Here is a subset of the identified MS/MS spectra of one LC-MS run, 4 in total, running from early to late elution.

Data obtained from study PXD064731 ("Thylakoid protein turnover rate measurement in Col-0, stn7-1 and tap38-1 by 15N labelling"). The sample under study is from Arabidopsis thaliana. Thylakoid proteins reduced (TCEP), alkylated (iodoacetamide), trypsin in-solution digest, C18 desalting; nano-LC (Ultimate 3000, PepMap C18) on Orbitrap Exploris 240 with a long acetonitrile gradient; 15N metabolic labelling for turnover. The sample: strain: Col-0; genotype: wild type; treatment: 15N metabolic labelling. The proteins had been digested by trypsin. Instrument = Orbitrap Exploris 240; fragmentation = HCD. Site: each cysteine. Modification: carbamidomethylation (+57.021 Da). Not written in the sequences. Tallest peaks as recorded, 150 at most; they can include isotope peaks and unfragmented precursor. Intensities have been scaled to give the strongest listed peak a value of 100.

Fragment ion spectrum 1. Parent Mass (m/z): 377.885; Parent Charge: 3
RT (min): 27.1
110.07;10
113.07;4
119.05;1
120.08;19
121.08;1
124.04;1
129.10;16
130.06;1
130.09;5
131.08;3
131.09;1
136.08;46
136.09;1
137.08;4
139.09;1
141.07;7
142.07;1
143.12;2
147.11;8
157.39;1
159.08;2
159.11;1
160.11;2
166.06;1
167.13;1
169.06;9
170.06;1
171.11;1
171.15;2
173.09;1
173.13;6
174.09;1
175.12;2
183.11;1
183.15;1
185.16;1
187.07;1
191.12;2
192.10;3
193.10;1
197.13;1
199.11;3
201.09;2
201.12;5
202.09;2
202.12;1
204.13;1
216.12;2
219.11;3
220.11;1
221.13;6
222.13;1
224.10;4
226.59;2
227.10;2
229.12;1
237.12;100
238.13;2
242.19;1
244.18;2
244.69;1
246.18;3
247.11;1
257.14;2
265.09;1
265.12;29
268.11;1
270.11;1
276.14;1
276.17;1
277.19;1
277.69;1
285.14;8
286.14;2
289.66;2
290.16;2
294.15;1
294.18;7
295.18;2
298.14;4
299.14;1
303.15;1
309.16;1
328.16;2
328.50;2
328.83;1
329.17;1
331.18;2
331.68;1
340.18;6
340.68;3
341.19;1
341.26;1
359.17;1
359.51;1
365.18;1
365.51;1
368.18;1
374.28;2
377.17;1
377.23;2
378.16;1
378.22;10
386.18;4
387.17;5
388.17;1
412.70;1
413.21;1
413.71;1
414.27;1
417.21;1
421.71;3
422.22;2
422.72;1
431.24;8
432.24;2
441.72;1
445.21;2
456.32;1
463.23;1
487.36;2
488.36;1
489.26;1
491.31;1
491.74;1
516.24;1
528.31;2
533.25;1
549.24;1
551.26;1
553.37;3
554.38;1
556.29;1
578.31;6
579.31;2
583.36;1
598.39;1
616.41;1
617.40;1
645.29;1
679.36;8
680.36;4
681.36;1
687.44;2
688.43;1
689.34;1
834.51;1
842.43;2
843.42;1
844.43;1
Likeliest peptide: PEAFAELKVK
Posterior probability: 0.90
Next best: nothing close
Explained intensity: 15%
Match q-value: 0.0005
Peptide ends: one end was not made by the enzyme
Ion assignments: Imm-F at 120.08 | y1-18 at 129.10 | y1-17 at 130.09 | y1 at 147.11 | a2 at 199.11 | b2 at 227.10 | y4^2 at 244.18 | y4^2 M+1 at 244.69 | y2 at 246.18 | b3 at 298.14 | b3 M+1 at 299.14 | y3 at 374.28 | a4 at 417.21 | b4 at 445.21 | y4 at 487.36 | y4 M+1 at 488.36 | b5 at 516.24 | y5-18 at 598.39 | y5 at 616.41 | b6 at 645.29 | y6 at 687.44 | y7 at 834.51

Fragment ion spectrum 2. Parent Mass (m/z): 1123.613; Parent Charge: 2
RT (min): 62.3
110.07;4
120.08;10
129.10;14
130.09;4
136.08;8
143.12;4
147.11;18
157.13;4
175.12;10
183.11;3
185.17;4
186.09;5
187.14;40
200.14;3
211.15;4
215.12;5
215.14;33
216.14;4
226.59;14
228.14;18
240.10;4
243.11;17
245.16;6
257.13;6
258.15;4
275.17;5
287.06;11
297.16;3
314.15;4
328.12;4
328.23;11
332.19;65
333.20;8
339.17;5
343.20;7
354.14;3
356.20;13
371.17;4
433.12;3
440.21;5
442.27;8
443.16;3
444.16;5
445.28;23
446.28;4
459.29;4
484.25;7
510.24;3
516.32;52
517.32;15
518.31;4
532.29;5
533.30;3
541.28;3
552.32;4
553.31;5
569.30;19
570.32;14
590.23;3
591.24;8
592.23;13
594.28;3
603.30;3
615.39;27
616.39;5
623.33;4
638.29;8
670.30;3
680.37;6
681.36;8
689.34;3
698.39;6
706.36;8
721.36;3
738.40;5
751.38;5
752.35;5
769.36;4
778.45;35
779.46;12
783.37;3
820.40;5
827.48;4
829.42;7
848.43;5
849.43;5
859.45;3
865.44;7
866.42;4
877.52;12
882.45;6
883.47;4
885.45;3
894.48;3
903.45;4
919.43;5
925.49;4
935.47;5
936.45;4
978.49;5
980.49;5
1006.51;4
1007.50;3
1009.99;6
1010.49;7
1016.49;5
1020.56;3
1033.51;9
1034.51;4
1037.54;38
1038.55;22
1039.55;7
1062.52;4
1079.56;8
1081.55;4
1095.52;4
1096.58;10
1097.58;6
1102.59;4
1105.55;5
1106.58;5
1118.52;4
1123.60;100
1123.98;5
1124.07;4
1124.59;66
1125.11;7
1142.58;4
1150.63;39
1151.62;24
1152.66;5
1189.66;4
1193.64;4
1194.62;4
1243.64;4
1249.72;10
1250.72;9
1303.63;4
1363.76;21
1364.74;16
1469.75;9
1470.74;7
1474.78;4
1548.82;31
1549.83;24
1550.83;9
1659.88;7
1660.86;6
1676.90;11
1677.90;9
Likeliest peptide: TILNQQGQNVICVYVAIGQK
Posterior probability: 0.99
Next best: nothing close
Explained intensity: 64%
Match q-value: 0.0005
Peptide ends: one end was not made by the enzyme
Ion assignments: y1-18 at 129.10 | y1-17 at 130.09 | Imm-Y at 136.08 | y1 at 147.11 | int QG at 186.09 | a2 at 187.14 | int LN-28 at 200.14 | int NQ-28 at 215.12 | b2 at 215.14 | b2 M+1 at 216.14 | int LN at 228.14 | int NQ at 243.11 | int QQ at 257.13 | y2-17 at 258.15 | y2 at 275.17 | int QQG at 314.15 | b3 at 328.23 | y3 at 332.19 | y3 M+1 at 333.20 | int LNQ at 356.20 | int NQQ at 371.17 | b4 at 442.27 | y4 at 445.28 | y4 M+1 at 446.28 | int LNQQ at 484.25 | y5 at 516.32 | y5 M+1 at 517.32 | b5-18 at 552.32 | b5-17 at 553.31 | b5 at 570.32 | y6 at 615.39 | y6 M+1 at 616.39 | b6-18 at 680.37 | b6-17 at 681.36 | b6 at 698.39 | b7-17 at 738.40 | y7 at 778.45 | y7 M+1 at 779.46 | y8 at 877.52 | b8 at 883.47 | y16-17^2 at 894.48 | b9-17 at 980.49 | y9 at 1037.54 | y9 M+1 at 1038.55 | y9 M+2 at 1039.55 | b10-17 at 1079.56 | b10 at 1096.58 | b10 M+1 at 1097.58 | precursor^2 at 1123.60 | y10 at 1150.63 | y10 M+1 at 1151.62 | y11 at 1249.72 | y11 M+1 at 1250.72 | y12 at 1363.76 | y13-17 at 1474.78 | y14 at 1548.82 | y14 M+1 at 1549.83 | y14 M+2 at 1550.83 | y15-17 at 1659.88 | y15 at 1676.90 | y15 M+1 at 1677.90

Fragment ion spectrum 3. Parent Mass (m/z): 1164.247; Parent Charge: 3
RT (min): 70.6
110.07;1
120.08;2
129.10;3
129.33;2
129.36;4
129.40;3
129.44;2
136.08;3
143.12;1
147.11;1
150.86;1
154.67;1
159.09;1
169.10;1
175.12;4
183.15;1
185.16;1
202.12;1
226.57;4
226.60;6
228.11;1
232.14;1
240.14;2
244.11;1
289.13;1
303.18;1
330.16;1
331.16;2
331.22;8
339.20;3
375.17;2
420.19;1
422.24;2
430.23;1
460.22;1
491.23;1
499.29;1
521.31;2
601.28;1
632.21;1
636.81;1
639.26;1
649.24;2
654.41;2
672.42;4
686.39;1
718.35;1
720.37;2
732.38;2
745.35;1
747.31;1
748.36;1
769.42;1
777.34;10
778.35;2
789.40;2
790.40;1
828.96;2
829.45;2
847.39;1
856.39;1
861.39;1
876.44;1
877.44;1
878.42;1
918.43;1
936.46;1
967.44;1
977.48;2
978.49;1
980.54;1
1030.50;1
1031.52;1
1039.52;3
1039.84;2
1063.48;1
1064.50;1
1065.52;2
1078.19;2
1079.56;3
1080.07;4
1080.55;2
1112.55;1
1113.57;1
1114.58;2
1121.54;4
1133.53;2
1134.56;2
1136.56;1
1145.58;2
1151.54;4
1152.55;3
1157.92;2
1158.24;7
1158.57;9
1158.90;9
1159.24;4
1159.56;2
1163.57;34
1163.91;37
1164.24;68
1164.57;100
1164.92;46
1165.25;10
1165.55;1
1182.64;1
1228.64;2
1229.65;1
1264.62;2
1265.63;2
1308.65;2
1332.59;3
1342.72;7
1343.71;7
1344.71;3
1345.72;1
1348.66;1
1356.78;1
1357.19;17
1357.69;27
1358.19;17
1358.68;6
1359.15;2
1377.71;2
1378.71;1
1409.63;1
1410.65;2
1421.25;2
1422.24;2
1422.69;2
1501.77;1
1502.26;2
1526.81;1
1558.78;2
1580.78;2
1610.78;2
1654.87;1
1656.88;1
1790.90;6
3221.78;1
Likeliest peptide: KMDNCKPCGGAIPLCMVGEFNLPLDIIDRR at M+1
Posterior probability: 0.90
Next best: nothing close
Explained intensity: 65%
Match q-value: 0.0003
Ion assignments: Imm-F at 120.08 | y1 at 175.12 | y2 at 331.22 | int GAIP at 339.20 | b3 at 375.17 | y8^2 at 499.29 | int PLCMV at 601.28 | b5-17 at 632.21 | b5 at 649.24 | y5-18 at 654.41 | y5 at 672.42 | y11^2 at 686.39 | y6-18 at 769.42 | b6 at 777.34 | b6 M+1 at 778.35 | y14^2 at 828.96 | y14^2 M+1 at 829.45 | b7-18 at 856.39 | y8-17 at 980.54 | y18^2 at 1079.56 | y18^2 M+1 at 1080.07 | precursor-18^3 at 1157.92 | precursor-17^3 at 1158.24 | precursor-17^3 M+1 at 1158.57 | precursor-17^3 M+2 at 1158.90 | precursor-17^3 M+3 at 1159.24 | precursor^3 at 1163.91 | precursor^3 M+1 at 1164.24 | precursor^3 M+2 at 1164.57 | precursor^3 M+3 at 1164.92 | y22^2 at 1228.64 | y23^2 at 1308.65 | b12 at 1332.59 | y24-17^2 at 1348.66 | y24^2 at 1357.19 | y24^2 M+1 at 1357.69 | y24^2 M+2 at 1358.19 | y24^2 M+3 at 1358.68 | b25^2 at 1409.63 | y25^2 at 1421.25 | y14 at 1656.88

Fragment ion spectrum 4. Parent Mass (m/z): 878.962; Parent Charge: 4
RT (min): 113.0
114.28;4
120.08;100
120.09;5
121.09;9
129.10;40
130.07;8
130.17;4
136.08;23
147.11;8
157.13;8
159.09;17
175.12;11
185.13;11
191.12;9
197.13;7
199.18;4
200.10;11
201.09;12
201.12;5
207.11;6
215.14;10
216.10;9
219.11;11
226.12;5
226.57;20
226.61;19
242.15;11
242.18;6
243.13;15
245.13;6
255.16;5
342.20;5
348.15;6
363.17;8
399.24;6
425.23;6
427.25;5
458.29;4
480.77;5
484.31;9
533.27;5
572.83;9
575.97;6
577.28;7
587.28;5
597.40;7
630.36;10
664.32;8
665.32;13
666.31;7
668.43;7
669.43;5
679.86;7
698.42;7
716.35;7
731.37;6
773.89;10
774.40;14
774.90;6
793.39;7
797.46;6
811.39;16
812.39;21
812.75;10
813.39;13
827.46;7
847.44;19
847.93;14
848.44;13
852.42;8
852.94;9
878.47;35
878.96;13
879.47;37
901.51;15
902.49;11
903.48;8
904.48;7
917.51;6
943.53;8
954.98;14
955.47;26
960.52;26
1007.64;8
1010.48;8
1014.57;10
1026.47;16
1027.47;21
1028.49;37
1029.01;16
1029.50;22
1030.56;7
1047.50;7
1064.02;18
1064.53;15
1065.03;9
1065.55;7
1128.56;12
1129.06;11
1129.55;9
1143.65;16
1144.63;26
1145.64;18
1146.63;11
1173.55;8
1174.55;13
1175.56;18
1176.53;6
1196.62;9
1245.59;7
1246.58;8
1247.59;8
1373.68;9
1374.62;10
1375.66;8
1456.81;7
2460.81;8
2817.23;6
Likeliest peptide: LKLELAQFAELEAFSQFSSDLDKATQNQLAR at M+1
Posterior probability: 0.85
Next best: another sequence or form [0.15]
Explained intensity: 28%
Ion assignments: Imm-F at 120.08 | Imm-F M+1 at 121.09 | y1 at 175.12 | b2 at 242.18 | int FSQ at 363.17 | b4 at 484.31 | b5 at 597.40 | b6 at 668.43 | b6 M+1 at 669.43 | y14^2 at 773.89 | y14^2 M+1 at 774.40 | y14^2 M+2 at 774.90 | y15^2 at 847.44 | y17^2 at 954.98 | y18^2 at 1028.49 | y19^2 at 1064.02 | y19^2 M+1 at 1064.53 | y19^2 M+2 at 1065.03 | y20^2 at 1128.56 | y20^2 M+1 at 1129.06 | y20^2 M+2 at 1129.55 | b10 at 1143.65 | y10 at 1144.63 | b13 at 1456.81